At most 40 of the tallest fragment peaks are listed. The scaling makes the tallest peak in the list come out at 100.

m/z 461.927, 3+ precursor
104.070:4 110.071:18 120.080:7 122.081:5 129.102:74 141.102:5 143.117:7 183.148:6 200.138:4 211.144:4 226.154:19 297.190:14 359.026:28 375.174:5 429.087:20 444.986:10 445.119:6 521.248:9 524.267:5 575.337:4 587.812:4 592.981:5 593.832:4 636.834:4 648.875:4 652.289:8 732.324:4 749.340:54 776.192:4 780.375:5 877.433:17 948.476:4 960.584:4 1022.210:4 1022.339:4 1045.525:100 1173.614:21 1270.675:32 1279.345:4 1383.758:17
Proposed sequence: LPKPAKPMSQMR
Estimated probability: 0.99
Alternatives: nothing close
Elemental formula: C60H106N18O15S2
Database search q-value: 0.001
Precursor neutral mass: 1382.759 Da
Identified fragments:
  183.15 a2
  200.14 internal-AK
  211.14 b2
  226.15 internal-PK
  297.19 internal-KPA
  375.17 y6(2+)
  521.25 y4
  652.29 y5
  749.34 y6
  877.43 y7
  948.48 y8
  1045.53 y9
  1173.61 y10
  1270.68 y11
  1383.76 precursor

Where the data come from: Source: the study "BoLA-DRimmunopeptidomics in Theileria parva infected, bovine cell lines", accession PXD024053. Taxonomy: Bos taurus. Take into account that no protease digestion was applied to these peptides.